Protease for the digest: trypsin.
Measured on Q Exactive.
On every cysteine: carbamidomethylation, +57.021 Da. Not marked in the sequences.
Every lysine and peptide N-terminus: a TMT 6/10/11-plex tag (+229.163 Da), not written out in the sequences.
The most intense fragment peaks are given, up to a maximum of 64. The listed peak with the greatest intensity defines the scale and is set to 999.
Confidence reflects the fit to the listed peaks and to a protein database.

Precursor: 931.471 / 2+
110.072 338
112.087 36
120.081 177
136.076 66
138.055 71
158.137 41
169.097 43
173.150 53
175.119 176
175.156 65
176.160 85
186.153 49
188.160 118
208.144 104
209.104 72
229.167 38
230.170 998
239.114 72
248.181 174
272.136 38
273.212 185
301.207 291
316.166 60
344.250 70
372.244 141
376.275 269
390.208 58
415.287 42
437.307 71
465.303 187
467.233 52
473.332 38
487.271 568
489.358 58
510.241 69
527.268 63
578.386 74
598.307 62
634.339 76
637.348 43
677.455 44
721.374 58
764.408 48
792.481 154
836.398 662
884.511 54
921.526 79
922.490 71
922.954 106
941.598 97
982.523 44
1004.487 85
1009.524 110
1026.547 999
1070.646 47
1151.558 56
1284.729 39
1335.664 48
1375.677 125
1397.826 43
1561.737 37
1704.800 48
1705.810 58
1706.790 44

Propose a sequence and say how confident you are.
AADFSDPAFLAHTNR 99%

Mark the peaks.
- imm. H, 110.072
- imm. R-17, 112.087
- imm. F, 120.081
- internal-PA, 169.097
- y1, 175.119
- internal-AH, 209.104
- intact tag, 230.170
- internal-HT, 239.114
- y2-17, 272.136
- a1, 273.212
- b1, 301.207
- internal-PAF, 316.166
- a2, 344.250
- b2, 372.244
- y3, 390.208
- b3, 487.271
- y4-17, 510.241
- y4, 527.268
- y5, 598.307
- b4, 634.339
- internal-PAFLAH, 637.348
- b5, 721.374
- b6, 836.398
- parent-17^2, 922.954
- b8, 1004.487
- y9-17, 1009.524
- y9, 1026.547
- b9, 1151.558
- y12, 1375.677
- y14, 1561.737

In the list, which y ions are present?
y1, y3, y4, y5, y9, y12 and y14.

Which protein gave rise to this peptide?
Serpin family D member 1 (SERPIND1, F6R4P6), residues 317 to 331.

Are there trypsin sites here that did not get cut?
No missed cleavages.